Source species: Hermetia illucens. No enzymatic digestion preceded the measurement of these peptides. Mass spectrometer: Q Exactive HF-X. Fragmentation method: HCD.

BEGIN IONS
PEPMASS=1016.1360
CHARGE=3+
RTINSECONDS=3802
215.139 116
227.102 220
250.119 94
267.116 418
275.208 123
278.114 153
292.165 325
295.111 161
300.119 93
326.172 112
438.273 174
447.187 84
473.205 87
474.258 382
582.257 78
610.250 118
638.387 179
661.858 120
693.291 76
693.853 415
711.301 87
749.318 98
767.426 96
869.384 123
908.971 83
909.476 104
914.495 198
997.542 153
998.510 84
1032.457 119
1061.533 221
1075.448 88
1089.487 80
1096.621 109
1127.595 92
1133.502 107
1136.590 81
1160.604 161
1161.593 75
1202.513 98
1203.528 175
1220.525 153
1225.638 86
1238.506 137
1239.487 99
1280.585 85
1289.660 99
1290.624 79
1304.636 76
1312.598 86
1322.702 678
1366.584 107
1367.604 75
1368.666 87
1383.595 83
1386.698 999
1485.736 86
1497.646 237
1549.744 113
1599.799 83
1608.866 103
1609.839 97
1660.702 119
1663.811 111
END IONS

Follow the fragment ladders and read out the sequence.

Taking the precursor at m/z 1016.1360 with its charge of 3+, we get a neutral mass of 3045.386 Da.

From a start of water plus a proton (19.018), the y ions read from the C-terminal end:
y2 275.208: +256.190 = a mass that would fit K + K
y3 438.273: +163.065 = Y
y5 638.387: +200.114 = a gap, perhaps L/I + S, or T + V
y6 767.426: +129.039 = E
y7 914.495: +147.069 = F
y8 1061.533: +147.038 = M(+15.99)
y9 1160.604: +99.071 = V
y10 1289.660: +129.056 = E
y11 1386.698: +97.038 = P
y12 1549.744: +163.046 = Y
Gap from the last y ion to MH+: 1496.65 = a gap, not read here

The b ladder begins at 1.007 (a proton) and is read from the N-terminus:
b2 295.111: +294.104 = a gap, perhaps F + M(+15.99), or M + Y
b(n) 869.384: +574.273 = a gap, not read here
b(n) 1032.457: +163.073 = Y
b(n) 1133.502: +101.045 = T
b(n) 1220.525: +87.023 = S
b(n) 1383.595: +163.070 = Y
b(n) 1497.646: +114.051 = N
b(n) 1660.702: +163.056 = Y

Putting the steps together: [294.104][574.273]YTSYNYPEVM(+15.99)FE[200.114]Y[256.190]. This is not a full sequence.

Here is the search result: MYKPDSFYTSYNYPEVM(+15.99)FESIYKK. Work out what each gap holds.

The gap of 294.104 is MY, calculated 294.104.
The gap of 574.273 is KPDSF, calculated 574.275.
The gap of 200.114 is SI, calculated 200.116.
The gap of 256.190 is KK, calculated 256.190.
Its calculated mass is 3045.382 Da, and the precursor gives 3045.386.

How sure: almost certain, 99%
Annotation: 275.21 y2 | 438.27 y3 | 638.39 y5 | 767.43 y6 | 914.50 y7 | 1061.53 y8 | 1160.60 y9 | 1289.66 y10 | 1386.70 y11 | 693.85 y11^2+ | 1549.74 y12 | 1663.81 y13 | 1312.60 y21^2+ | 295.11 b2 | 869.38 b7 | 1032.46 b8 | 1133.50 b9 | 1220.53 b10 | 1383.60 b11 | 1497.65 b12 | 749.32 b12^2+ | 1660.70 b13 | 997.54 y8-64 | 1322.70 y11-64 | 1368.67 y11-18 | 661.86 y11-64^2+ | 1599.80 y13-64 | 1202.51 b10-18 | 1366.58 b11-17 | 267.12 a2 | 227.10 int. PE | 250.12 int. YN-28 | 278.11 int. YN | 292.17 int. YK | 300.12 int. PDS | 326.17 int. PEV | 447.19 int. PDSF | 473.21 int. PEVM(+15.99) | 610.25 int. PDSFY | 711.30 int. PDSFYT